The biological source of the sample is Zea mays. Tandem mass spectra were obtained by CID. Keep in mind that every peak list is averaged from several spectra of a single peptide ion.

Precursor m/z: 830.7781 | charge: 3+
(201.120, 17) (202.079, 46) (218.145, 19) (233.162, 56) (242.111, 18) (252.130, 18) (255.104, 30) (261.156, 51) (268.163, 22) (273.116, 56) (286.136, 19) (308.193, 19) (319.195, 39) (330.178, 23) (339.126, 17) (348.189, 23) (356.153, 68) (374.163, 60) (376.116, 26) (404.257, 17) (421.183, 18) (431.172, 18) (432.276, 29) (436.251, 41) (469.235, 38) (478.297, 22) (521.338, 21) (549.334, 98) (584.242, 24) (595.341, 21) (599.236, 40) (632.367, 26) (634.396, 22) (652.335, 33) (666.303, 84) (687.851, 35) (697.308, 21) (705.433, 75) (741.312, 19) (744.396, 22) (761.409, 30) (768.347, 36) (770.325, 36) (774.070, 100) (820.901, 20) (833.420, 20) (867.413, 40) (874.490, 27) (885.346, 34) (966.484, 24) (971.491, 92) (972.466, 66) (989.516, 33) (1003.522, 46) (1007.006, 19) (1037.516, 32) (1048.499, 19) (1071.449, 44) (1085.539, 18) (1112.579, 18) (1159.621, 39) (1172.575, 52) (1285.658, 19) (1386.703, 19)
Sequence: no confident match